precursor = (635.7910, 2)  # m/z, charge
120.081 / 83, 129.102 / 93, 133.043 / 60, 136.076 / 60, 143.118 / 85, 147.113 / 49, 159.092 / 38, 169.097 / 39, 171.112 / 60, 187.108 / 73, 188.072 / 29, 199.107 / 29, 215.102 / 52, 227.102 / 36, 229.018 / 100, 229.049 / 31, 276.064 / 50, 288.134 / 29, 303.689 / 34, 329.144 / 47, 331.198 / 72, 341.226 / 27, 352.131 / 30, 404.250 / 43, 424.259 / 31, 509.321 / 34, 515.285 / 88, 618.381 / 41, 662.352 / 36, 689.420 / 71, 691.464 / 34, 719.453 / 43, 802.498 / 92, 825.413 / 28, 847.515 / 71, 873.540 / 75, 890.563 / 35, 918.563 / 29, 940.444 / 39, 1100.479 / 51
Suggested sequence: GIC(cam)DYFPSPSK
P(correct): 99%
Formula: C57H83N13O18S; Precursor mass error: -2.0 ppm; Share of listed intensity explained: 39%; Cleavages seen: 7 of 10; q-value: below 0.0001; From protein: Ankyrin repeat and LEM domain-containing protein 2 (ANKLE2, Q86XL3); Position in protein: 252-262; Precursor neutral mass: 1269.567 Da
Ions assigned:
- y1+, 147.113
- y3+, 331.198
- y5+, 515.285
- y6+, 662.352
- y7+, 825.413
- y8+, 940.444
- y9+, 1100.479
- b2+, 171.112
- y1-H2O+, 129.102
- a2+, 143.118
- Imm-F, 120.081
- Imm-C(cam), 133.043
- Imm-Y, 136.076

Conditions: Taxon: Homo sapiens. Digestion enzyme: trypsin. Instrument: Orbitrap Eclipse (fragmentation by HCD).